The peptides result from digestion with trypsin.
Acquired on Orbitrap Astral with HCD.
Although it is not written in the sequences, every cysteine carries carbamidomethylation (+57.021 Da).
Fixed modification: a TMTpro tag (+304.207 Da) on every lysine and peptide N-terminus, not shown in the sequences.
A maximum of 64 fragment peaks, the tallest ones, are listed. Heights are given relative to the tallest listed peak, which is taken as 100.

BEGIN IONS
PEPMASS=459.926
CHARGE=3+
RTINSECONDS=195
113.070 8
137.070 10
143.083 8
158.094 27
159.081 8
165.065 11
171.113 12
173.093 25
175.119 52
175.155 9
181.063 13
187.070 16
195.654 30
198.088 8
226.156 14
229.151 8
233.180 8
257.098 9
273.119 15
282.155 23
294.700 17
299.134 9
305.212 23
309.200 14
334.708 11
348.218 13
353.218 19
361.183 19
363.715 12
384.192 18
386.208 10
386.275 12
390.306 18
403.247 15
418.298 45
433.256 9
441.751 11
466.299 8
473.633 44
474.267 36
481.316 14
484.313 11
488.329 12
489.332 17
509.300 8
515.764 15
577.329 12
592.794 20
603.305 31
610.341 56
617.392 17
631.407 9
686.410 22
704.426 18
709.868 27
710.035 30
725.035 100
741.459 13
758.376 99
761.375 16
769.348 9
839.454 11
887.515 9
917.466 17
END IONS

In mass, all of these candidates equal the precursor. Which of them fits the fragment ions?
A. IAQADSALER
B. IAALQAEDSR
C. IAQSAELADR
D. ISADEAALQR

Final answer: C, IAQSAELADR. Looking at matched b and y ions, we get 5 for A, 3 for B, 9 for C and 2 for D.

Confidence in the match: high, 99%
Identified fragments: 175.119 y1+, 418.298 b1+, 474.267 y4+, 603.305 y5+, 158.094 y1-NH3+, 305.212 tag ion, 686.410 b4-H2O+, 361.183 y3+, 390.306 a1+, 704.426 b4+, 489.332 b2+, 617.392 b3+, 761.375 y7+, 273.119 y2-NH3+